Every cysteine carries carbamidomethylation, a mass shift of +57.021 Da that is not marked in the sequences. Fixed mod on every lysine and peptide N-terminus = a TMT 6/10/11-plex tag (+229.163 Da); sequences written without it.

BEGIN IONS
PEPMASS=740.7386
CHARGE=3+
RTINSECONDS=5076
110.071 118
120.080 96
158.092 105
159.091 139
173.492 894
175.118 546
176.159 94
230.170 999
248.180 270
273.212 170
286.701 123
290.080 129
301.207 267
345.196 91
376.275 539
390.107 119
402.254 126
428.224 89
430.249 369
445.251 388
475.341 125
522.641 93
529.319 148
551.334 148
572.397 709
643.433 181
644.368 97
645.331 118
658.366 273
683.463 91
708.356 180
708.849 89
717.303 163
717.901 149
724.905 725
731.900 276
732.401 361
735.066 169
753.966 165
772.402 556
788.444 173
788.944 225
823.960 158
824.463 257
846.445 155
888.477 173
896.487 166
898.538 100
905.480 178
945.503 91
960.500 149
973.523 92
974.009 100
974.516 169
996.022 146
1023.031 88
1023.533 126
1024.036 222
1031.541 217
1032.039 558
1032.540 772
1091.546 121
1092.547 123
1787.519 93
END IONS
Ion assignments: 120.080 (imm. F); 158.092 (y1-NH3); 175.118 (y1); 230.170 (cleaved tag); 273.212 (a1); 301.207 (b1); 402.254 (a2); 428.224 (y5-NH3); 430.249 (b2); 445.251 (y5); 529.319 (b3); 645.331 (y7); 658.366 (b8 2+); 724.905 (y12 2+); 731.900 (b9 2+); 732.401 (b9 2+ iso1); 735.066 (p-NH3 3+); 772.402 (b5); 788.444 (b10 2+); 788.944 (b10 2+ iso1); 823.960 (b11 2+); 824.463 (b11 2+ iso1); 846.445 (y14 2+); 888.477 (b12 2+); 905.480 (y9); 945.503 (b14 2+); 960.500 (y16 2+); 974.009 (b15 2+); 974.516 (b15 2+ iso1); 1091.546 (y11); 1092.547 (y11 iso1)
Peptide: AEVQDKGEFLAEGGGVR (confidence 0.99)
Monoisotopic mass: 2219.1952 Da; Precursor error: -0.5 ppm; Cleavages seen: 13 of 16; Neutral mass: 2219.194 Da

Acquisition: Sample species: Sus scrofa domesticus. Sample details: strain: Large White; material: myocardial tissue. Enzymatic digestion was performed using trypsin. The peptide ions were fragmented by HCD; the mass spectrometer was Orbitrap Fusion.